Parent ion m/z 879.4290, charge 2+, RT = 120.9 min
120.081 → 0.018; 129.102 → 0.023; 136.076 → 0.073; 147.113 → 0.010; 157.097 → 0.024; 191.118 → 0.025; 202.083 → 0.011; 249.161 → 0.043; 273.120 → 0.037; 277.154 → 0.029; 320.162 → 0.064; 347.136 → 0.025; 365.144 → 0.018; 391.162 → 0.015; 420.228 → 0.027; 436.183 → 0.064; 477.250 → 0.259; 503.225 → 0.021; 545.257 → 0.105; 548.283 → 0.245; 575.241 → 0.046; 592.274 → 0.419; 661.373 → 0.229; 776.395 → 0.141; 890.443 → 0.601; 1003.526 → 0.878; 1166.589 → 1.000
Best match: (+43.01)-LYSNAYLNDLAGC(+57.02)IK (0.90)
Modifications: carbamylation on the N-terminus and carbamidomethylation on C13
Chemical formula: C77H120N20O25S
Mass error: -1.1 ppm
Explained intensity: 96%
Cleavages seen: 11 of 14
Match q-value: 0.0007
Protein: Aldehyde dehydrogenase 1A1 (ALDH1A1, P00352)
Location: 114-128
Organism: Homo sapiens
Neutral mass: 1756.843 Da
Order taken from the database: S3-A5, C13-I14
Fragment assignments: {"129.102": "a1", "136.076": "imm(Y)", "147.113": "y1", "157.097": "b1", "202.083": "int. SN", "249.161": "int. YL-CO", "273.120": "int. SNA", "277.154": "int. YL", "320.162": "b2", "347.136": "int. YSN-H2O", "365.144": "int. YSN", "420.228": "y3", "436.183": "int. YSNA", "477.250": "y4", "503.225": "b4-H2O", "548.283": "y5", "575.241": "b5-NH3", "592.274": "b5", "661.373": "y6", "776.395": "y7", "890.443": "y8", "1003.526": "y9", "1166.589": "y10"}

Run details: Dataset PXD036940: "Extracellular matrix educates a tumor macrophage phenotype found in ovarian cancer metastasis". The sample was taken from Homo sapiens. The sample: clinical group: ovarian cancer metastasis; extract: ECM enrichment, urea solubilization, trypsin digest. Proteins were subjected to digestion with trypsin. Data were collected on Q Exactive.